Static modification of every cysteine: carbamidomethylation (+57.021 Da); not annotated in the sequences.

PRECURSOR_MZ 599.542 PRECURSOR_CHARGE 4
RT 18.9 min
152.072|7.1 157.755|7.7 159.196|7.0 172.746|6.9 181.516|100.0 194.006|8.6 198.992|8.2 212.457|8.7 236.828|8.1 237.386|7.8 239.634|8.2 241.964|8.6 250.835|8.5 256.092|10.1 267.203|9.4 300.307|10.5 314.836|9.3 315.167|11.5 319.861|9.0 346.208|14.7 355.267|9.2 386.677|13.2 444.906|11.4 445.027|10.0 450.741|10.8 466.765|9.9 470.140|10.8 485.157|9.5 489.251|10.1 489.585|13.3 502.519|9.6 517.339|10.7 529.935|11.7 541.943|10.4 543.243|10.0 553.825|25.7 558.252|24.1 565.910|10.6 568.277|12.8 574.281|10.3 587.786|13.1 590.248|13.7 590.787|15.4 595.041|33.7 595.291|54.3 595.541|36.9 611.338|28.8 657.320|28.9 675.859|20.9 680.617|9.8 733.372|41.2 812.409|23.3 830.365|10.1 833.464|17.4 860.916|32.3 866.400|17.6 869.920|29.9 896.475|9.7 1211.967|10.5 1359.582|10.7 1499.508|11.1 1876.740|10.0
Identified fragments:
y4 346.208
y11²⁺ 553.825
y12²⁺ 611.338
y13²⁺ 675.859
y14²⁺ 733.372
y14³⁺ 489.251
y16²⁺ 812.409
y16³⁺ 541.943
y17²⁺ 869.920
b6 558.252
b7 657.320
b8²⁺ 386.677
y17-H2O²⁺ 860.916
parent-H2O⁴⁺ 595.041
parent-NH3⁴⁺ 595.291
internal-ADK 315.167
y14³⁺ 13C 489.585
parent-NH3⁴⁺ 13C 595.541
ID: GADKDAVDGTDEDGSRPLHIAAGK, 0.90
PTMs: none
Formula: C98H159N31O39
Calculated mass: 2394.1411 Da
Matched intensity: 46%
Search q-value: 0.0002
Taxon: Chlamydomonas reinhardtii
Measured neutral mass: 2394.139 Da
Stretches of unproven order: G1-A6, G9-T10, G14-I20, A21-K24

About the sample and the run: The sample comes from Chlamydomonas reinhardtii. Sample conditions: strain: CC-4422 (dhc1b-3, mt+); genotype: dhc1b-3 temperature-sensitive dynein-2 heavy chain mutant; material: cilia; treatment: 34 °C for 10 hours, in situ DSSO cross-linking; medium: Tris-acetate-phosphate (TAP); extract: DSSO cross-linked peptides, size exclusion chromatography fraction; fraction: SEC C4. Proteolytic enzyme: trypsin. Measured on Orbitrap Eclipse.